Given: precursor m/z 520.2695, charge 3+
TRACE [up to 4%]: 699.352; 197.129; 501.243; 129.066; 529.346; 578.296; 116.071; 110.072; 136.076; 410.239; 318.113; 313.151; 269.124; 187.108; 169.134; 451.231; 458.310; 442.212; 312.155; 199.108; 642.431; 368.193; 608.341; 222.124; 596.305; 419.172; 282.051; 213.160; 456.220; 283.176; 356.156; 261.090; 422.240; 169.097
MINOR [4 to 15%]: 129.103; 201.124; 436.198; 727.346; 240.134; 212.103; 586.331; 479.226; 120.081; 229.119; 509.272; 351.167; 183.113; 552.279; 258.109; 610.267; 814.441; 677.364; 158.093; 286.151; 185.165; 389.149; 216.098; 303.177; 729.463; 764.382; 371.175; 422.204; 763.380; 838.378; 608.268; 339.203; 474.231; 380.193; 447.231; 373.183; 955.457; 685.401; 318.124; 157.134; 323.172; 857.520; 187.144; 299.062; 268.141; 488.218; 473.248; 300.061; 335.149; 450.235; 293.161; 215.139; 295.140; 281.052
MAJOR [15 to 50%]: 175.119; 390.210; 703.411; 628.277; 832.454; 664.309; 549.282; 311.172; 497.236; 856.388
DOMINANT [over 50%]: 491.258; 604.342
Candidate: [Gln->pyro-Glu]-QKAGEMVEVLTSQR, 0.99
Modified residues: cyclisation to pyroglutamate on the N-terminus; Chemical formula: C65H111N19O23S; Monoisotopic mass: 1557.7821 Da; Error: +2.9 ppm; Share of listed intensity explained: 65%; Bond coverage: 12 of 13; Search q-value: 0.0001; Protein's organism: Mus musculus; Measured neutral mass: 1557.787 Da; Residues the ladder does not order: Q1-K2
Assignments: 175.12 y1 +R; 303.18 y2 +Q; 390.21 y3 +S; 491.26 y4 +T; 604.34 y5 +L; 703.41 y6 +V; 832.45 y7 +E; 596.31 y10++ +EMV; 240.13 b2 +[Gln->pyro-Glu]-QK; 311.17 b3 +A; 368.19 b4 +G; 497.24 b5 +E; 628.28 b6 +M; 727.35 b7 +V; 856.39 b8 +E; 955.46 b9 +V; 158.09 y1-NH3; 286.15 y2-NH3; 373.18 y3-NH3; 473.25 y4-H2O; 474.23 y4-NH3; 586.33 y5-H2O; 685.40 y6-H2O; 814.44 y7-H2O; 222.12 b2-H2O; 293.16 b3-H2O; 351.17 b4-NH3; 479.23 b5-H2O; 610.27 b6-H2O; 838.38 b8-H2O; 283.18 a3; 699.35 a7; 129.07 AG internal; 185.17 VL-CO internal; 187.14 LT-CO internal; 201.12 VE-CO internal; 213.16 VL internal; 215.14 LT internal; 216.10 SQ internal; 229.12 VE internal; 258.11 AGE internal; 261.09 EM internal; 318.11 GEM internal; 389.15 AGEM internal
Likely interfering peptide: VPTPNVSVVDLTC[Carbamidomethyl]R, charge 3, m/z 519.61; its peaks: 197.13 b2; 335.15 y2; 436.20 y3; 509.27 b5; 549.28 y4; 608.34 b6; 664.31 y5; 763.38 y6

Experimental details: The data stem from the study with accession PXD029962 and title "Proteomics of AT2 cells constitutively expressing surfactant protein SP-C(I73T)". Origin (species): Mus musculus. The sample: strain: C57BL/6J; material: isolated lung alveolar type 2 cells; genotype: Sftpc I73T knock-in (I73T/CreERT). Digestion of the proteins employed trypsin. Note that the data were acquired on Q Exactive HF with HCD fragmentation.